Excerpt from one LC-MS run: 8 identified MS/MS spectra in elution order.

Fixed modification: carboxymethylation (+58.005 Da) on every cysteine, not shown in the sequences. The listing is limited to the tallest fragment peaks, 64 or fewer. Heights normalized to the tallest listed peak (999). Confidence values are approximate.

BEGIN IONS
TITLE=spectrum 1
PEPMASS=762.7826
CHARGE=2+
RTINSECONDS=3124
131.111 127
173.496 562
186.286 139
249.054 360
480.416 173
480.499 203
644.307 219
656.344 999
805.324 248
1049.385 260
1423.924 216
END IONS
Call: SCNLEDCPDNNGK
Confidence: high, 90%
Identified fragments: 644.31 -> y6; 805.32 -> y7 +C; 1049.39 -> y9 +ED; 249.05 -> b2 +SC

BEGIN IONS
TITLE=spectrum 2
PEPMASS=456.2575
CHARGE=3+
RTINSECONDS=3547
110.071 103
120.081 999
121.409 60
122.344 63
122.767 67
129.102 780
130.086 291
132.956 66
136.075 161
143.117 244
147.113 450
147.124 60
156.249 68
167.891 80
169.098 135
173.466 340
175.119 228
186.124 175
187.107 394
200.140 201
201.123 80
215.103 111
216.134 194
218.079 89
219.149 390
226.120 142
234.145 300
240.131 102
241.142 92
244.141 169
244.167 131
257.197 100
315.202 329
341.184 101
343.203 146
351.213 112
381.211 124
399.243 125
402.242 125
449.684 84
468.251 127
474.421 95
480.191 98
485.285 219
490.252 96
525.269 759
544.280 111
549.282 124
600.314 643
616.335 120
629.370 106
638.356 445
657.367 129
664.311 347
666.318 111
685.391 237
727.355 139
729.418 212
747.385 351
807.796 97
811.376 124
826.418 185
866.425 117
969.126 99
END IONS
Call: KKETELLGSFSK
Confidence: very high, 99%
Identified fragments: 147.11 -> y1 +K; 234.15 -> y2 +S; 381.21 -> y3 +F; 468.25 -> y4 +S; 525.27 -> y5 +G; 638.36 -> y6 +L; 257.20 -> b2 +KK; 129.10 -> b2^2+; 616.34 -> b5 +ETE; 729.42 -> b6 +L; 130.09 -> y1-17; 216.13 -> y2-18; 120.08 -> imm(F)

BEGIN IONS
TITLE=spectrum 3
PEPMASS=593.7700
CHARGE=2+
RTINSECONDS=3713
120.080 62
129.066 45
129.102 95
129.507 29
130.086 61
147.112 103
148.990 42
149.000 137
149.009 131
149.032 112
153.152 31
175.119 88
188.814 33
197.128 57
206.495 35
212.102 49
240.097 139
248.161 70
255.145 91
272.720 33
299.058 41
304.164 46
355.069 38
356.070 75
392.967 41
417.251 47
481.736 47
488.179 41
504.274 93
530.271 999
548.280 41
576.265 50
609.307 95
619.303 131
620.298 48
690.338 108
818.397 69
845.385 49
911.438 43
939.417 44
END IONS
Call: (-17.03)-QQEQADSLER
Confidence: very high, 99%
Identified fragments: 175.12 -> y1 +R; 304.16 -> y2 +E; 417.25 -> y3 +L; 504.27 -> y4 +S; 619.30 -> y5 +D; 690.34 -> y6 +A; 818.40 -> y7 +Q; 240.10 -> b2 +(-17.03)-QQ; 212.10 -> a2

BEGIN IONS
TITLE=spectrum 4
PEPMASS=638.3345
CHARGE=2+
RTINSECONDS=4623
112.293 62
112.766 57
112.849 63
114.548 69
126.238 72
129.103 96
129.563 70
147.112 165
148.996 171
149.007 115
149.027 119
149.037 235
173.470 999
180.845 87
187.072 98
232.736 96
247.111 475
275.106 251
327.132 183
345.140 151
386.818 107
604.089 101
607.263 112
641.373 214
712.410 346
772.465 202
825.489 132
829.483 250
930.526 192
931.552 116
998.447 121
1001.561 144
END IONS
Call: CLATGPGIASTVK
Confidence: high, 90%
Identified fragments: 147.11 -> y1 +K; 772.47 -> y8; 829.48 -> y9 +G; 930.53 -> y10 +T; 1001.56 -> y11 +A; 275.11 -> b2 +CL; 129.10 -> y1-18; 247.11 -> a2

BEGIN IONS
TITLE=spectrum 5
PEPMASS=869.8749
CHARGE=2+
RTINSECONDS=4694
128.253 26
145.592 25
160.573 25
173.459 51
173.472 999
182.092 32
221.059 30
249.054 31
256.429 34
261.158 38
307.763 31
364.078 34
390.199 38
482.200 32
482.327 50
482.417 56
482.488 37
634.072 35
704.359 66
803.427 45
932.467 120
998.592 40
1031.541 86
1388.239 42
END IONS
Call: CSDNTEVEVSNLENK
Confidence: very high, 99%
Identified fragments: 261.16 -> y2 +NK; 390.20 -> y3 +E; 704.36 -> y6 +SNL; 803.43 -> y7 +V; 932.47 -> y8 +E; 1031.54 -> y9 +V; 249.05 -> b2 +CS; 364.08 -> b3 +D; 221.06 -> a2

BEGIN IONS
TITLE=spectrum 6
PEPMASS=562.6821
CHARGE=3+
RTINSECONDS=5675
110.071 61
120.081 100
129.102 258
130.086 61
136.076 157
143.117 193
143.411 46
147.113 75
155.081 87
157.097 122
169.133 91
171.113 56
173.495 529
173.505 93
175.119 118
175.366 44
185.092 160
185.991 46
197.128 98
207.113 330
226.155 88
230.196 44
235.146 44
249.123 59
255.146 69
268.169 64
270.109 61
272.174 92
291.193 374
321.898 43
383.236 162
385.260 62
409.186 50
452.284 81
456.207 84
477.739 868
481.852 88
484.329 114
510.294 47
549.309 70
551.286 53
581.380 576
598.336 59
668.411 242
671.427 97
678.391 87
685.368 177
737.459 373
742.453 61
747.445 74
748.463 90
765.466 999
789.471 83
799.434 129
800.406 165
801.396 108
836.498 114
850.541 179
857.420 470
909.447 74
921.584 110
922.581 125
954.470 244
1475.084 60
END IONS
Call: IKVEPVALAPSPVIPR
Confidence: very high, 99%
Identified fragments: 175.12 -> y1 +R; 272.17 -> y2 +P; 385.26 -> y3 +I; 484.33 -> y4 +V; 581.38 -> y5 +P; 291.19 -> y5^2+; 668.41 -> y6 +S; 765.47 -> y7 +P; 383.24 -> y7^2+; 836.50 -> y8 +A; 737.46 -> b7; 850.54 -> b8 +L; 921.58 -> b9 +A; 255.15 -> y2-17; 747.45 -> y7-18; 452.28 -> b4-18; 268.17 -> internal PVA; 922.58 -> b9 isotope

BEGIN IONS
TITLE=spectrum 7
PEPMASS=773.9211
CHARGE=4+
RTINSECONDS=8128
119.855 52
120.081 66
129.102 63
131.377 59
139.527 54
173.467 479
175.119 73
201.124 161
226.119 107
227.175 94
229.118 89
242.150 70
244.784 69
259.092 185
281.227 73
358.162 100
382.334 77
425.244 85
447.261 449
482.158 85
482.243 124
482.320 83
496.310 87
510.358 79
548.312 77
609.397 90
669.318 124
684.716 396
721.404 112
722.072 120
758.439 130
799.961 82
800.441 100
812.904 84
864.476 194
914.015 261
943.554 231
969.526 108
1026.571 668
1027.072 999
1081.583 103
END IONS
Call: EVEEISLLQPQVEESVLNLGKFHSIVR
Confidence: high, 90%
Identified fragments: 175.12 -> y1 +R; 758.44 -> y6; 943.55 -> y8 +GK; 799.96 -> y14^2+; 864.48 -> y15^2+ +E; 914.02 -> y16^2+ +V; 1026.57 -> y18^2+ +PQ; 684.72 -> y18^3+; 229.12 -> b2 +EV; 358.16 -> b3 +E; 969.53 -> y17-17^2+; 1081.58 -> y19-18^2+; 669.32 -> b6-18; 201.12 -> a2; 226.12 -> internal QP; 227.18 -> internal LL; 242.15 -> internal LQ; 259.09 -> internal EE; 120.08 -> imm(F); 1027.07 -> y18^2+ isotope

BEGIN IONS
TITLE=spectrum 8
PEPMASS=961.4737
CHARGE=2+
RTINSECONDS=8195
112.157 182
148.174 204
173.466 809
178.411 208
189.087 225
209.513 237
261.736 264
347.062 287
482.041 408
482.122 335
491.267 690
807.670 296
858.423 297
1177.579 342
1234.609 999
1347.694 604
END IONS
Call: STSEGLLGDLDTEISWAK
Confidence: high, 90%
Identified fragments: 491.27 -> y4; 1177.58 -> y10; 1234.61 -> y11 +G; 1347.69 -> y12 +L; 189.09 -> b2 +ST

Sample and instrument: The analysed material came from Homo sapiens. Recorded for this sample: material: immortalized podocytes, streptavidin pulldown. Enzyme: trypsin. Acquisition instrument: Orbitrap Fusion.